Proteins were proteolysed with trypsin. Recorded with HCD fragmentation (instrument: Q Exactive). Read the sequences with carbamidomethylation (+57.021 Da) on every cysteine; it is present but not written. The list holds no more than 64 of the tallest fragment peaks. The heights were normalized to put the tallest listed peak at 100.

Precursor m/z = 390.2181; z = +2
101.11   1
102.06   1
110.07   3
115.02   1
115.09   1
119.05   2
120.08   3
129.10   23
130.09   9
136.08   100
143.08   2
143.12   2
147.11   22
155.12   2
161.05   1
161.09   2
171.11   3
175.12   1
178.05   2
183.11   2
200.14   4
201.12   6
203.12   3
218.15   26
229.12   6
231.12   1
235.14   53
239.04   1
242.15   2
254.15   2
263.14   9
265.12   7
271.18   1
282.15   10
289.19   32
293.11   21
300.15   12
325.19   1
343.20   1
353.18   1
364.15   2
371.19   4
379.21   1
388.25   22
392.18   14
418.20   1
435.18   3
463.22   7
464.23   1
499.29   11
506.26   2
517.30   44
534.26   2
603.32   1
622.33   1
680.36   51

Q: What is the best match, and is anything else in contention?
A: VYEVAAK
ID confidence: very high

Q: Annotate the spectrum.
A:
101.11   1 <immonium K>
102.06   1 <immonium E>
110.07   3 <unknown>
115.02   1 <unknown>
115.09   1 <internal-AA-CO>
119.05   2 <unknown>
120.08   3 <unknown>
129.10   23 <y(1)-H2O>
130.09   9 <y(1)-NH3>
136.08   100 <immonium Y>
143.08   2 <internal-AA>
143.12   2 <internal-VA-CO>
147.11   22 <y(1)>
155.12   2 <unknown>
161.05   1 <unknown>
161.09   2 <unknown>
171.11   3 <internal-VA>
175.12   1 <unknown>
178.05   2 <unknown>
183.11   2 <unknown>
200.14   4 <y(2)-H2O>
201.12   6 <y(2)-NH3>
203.12   3 <unknown>
218.15   26 <y(2)>
229.12   6 <internal-EV>
231.12   1 <unknown>
235.14   53 <a(2)>
239.04   1 <unknown>
242.15   2 <internal-VAA>
254.15   2 <unknown>
263.14   9 <b(2)>
265.12   7 <internal-YE-CO>
271.18   1 <y(3)-H2O>
282.15   10 <internal-EVA-H2O>
289.19   32 <y(3)>
293.11   21 <internal-YE>
300.15   12 <internal-EVA>
325.19   1 <unknown>
343.20   1 <unknown>
353.18   1 <unknown>
364.15   2 <unknown>
371.19   4 <internal-EVAA>
379.21   1 <unknown>
388.25   22 <y(4)>
392.18   14 <b(3)>
418.20   1 <unknown>
435.18   3 <unknown>
463.22   7 <internal-YEVA>
464.23   1 <unknown>
499.29   11 <y(5)-H2O>
506.26   2 <unknown>
517.30   44 <y(5)>
534.26   2 <unknown>
603.32   1 <unknown>
622.33   1 <unknown>
680.36   51 <y(6)>

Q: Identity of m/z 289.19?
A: The m/z 289.19 peak is y(3), meaning the last 3 residues (AAK), charge 1+.

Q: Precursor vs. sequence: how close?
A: The computed m/z is 390.2185; the error is therefore -1.1 ppm.